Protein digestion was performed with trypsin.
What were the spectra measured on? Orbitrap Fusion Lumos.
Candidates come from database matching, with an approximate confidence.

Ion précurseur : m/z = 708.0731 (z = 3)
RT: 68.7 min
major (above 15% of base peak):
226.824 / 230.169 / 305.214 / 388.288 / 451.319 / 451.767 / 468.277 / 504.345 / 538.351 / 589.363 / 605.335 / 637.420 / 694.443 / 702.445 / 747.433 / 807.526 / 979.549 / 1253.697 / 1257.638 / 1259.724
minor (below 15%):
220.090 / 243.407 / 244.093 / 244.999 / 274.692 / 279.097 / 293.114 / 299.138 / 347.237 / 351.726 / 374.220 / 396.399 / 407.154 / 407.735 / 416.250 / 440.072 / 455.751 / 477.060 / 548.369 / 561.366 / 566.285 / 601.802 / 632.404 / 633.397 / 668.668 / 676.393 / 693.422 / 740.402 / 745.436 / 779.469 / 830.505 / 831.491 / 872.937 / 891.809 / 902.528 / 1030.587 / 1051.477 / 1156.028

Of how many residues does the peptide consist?
Residues: 13.

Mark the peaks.
- y1, 451.319
- y2, 538.351
- y3, 637.420
- y4, 694.443
- y5, 807.526
- b2, 504.345
- b3, 632.404
- b4, 747.433
- b4++, 374.220
- b5++, 455.751
- b7++, 601.802
- int(QDY), 407.154
- int(K[TMTpro]QD), 676.393
- tag ion, 305.214

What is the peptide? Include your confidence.
AK[TMTpro]QDYYEILGVSK[TMTpro] (99%)